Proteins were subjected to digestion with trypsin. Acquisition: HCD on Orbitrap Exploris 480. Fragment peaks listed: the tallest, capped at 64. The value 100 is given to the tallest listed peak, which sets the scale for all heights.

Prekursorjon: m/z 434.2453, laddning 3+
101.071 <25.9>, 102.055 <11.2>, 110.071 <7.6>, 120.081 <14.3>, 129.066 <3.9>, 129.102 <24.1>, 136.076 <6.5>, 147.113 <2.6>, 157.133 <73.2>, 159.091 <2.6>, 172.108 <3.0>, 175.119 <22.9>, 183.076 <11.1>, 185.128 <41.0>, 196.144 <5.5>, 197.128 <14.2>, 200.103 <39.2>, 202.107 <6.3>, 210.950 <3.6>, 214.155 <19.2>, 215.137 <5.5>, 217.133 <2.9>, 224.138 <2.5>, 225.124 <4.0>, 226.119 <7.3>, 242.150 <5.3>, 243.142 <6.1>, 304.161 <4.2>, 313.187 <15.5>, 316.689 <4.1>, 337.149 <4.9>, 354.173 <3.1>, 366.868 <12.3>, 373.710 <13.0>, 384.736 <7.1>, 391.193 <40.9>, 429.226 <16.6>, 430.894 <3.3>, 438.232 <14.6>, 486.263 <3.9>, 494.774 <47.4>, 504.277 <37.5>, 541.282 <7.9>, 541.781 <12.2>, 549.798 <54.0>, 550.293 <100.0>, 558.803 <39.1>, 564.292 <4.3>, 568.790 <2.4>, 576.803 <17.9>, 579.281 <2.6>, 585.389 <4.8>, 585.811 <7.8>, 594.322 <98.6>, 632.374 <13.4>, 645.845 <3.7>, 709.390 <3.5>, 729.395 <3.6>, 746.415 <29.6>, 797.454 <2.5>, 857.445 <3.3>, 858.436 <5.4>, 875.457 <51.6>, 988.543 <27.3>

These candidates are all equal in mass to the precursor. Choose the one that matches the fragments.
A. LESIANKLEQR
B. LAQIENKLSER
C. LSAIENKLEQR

Answer: B

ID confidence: confident, 99%
Fragment assignments: 101.071 immonium Q | 102.055 immonium E | 157.133 a2+ | 172.108 int(AQ-CO) | 175.119 y1+ | 185.128 b2+ | 200.103 int(AQ) | 214.155 int(QI-CO) | 242.150 int(QI) | 243.142 int(NK) | 304.161 y2+ | 313.187 b3+ | 316.689 y5++ | 373.710 y6++ | 391.193 y3+ | 429.226 y7-H2O++ | 438.232 y7++ | 486.263 y4-H2O+ | 494.774 y8++ | 504.277 y4+ | 549.798 y9-H2O++ | 550.293 y9-NH3++ | 558.803 y9++ | 585.811 y10-NH3++ | 594.322 y10++ | 632.374 y5+ | 729.395 y6-NH3+ | 746.415 y6+ | 797.454 b7+ | 857.445 y7-H2O+ | 858.436 y7-NH3+ | 875.457 y7+ | 988.543 y8+